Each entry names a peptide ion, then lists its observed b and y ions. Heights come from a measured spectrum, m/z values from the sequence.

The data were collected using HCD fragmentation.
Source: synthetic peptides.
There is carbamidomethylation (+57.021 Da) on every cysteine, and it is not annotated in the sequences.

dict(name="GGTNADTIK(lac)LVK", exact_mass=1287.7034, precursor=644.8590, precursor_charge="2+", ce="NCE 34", productMz=[888.540,959.577,147.113,559.381,773.513,359.265,216.098,246.181,1073.620,672.465,401.178,330.141,115.050], y=[1000,659,535,477,476,323,274,264,237,212,129,51,43], annotation=["y7","y8","y1","y4","y6","y3","b3","y2","y9","y5","b5","b4","b2"])

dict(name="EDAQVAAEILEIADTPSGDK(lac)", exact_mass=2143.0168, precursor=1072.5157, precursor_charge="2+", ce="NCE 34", productMz=[1217.590,444.173,791.342,1330.674,1104.505,575.267,245.077,1530.753,1601.791,543.241,316.114,814.358,676.315,685.315,927.442,1459.716,614.278,478.214], y=[1000,694,560,515,507,481,468,460,449,404,392,303,236,226,171,157,143,131], annotation=["y11","b4","y7","y12","y10","y5","b2","y14","y15","b5","b3","b8","y6","b7","b9","y13","b6","y4"])

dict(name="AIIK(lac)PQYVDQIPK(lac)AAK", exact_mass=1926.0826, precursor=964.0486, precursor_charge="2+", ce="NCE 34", productMz=[586.356,1429.769,185.128,1204.657,942.525,1041.594,699.440,827.499,298.213,147.113,289.187,715.388,218.150,489.303,498.329,1332.716], y=[1000,463,287,153,143,122,111,90,88,85,81,62,41,39,38,30], annotation=["y5","y12","b2","y10","y8","y9","y6","y7","b3","y1","y3","y12^2","y2","y4","b4","y11"])

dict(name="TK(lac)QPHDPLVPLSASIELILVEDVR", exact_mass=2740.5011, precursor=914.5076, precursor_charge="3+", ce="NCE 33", productMz=[1088.573,274.187,1085.620,730.409,843.493,617.325,956.578,1443.805,779.368,1285.736,175.119,989.505,518.257,1198.704,389.214,1356.773,302.171,430.230,1653.942,893.473,593.317,544.790,772.409,664.341,438.714,693.375,1298.710,876.421,495.256,390.188,1556.889,1156.647,950.015,1543.812,649.859], y=[1000,599,503,475,422,339,316,239,238,220,194,175,153,142,121,84,81,78,69,63,58,52,49,43,37,37,35,29,27,23,23,22,21,18,17], annotation=["b9","y2","y9","y6","y7","y5","y8","y13","b6","y11","y1","b8","y4","y10","y3","y12","b2","b3","y15","b16^2","b10^2","b9^2","b14^2","b5","b7^2","b12^2","b11","b7","b8^2","b6^2","y14","y21^2","b17^2","b14","b11^2"])